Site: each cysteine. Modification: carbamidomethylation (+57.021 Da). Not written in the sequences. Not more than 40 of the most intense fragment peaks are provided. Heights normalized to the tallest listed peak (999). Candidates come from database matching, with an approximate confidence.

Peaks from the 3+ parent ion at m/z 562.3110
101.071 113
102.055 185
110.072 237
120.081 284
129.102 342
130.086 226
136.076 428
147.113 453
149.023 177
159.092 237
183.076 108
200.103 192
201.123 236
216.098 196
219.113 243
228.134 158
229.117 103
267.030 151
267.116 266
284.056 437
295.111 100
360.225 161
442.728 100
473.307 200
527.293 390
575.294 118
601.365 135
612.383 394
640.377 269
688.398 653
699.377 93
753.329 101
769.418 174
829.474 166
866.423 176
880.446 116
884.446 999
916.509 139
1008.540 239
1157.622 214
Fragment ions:
884.446  b8
688.398  y6
147.113  y1
612.383  a6
527.293  b5
129.102  y1-18
640.377  b6
201.123  int(LS)
130.086  y1-17
473.307  y4
216.098  int(SQ)
102.055  imm E
769.418  b7
360.225  y3
228.134  int(LN)
916.509  y8
601.365  y5
101.071  imm Q
229.117  int(DL)
442.728  b8(2+)
Proposed peptide: LARGEIEDLSQLNVK (0.99)
Modifications: none
Chemical formula: C72H125N21O25
Explained intensity: 58%
Bonds covered: 9 of 14
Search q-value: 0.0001
From protein: Uncharacterized protein LOC569993 (zgc:162944, B0UYN4)
Species: Danio rerio
Order taken from the database: L1-E5, N13-V14

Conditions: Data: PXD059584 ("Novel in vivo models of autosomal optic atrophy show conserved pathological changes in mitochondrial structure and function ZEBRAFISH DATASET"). This one is from Danio rerio. The protease used was trypsin. These spectra were measured on Q Exactive. Note that fragments of known charge are reported as if singly charged.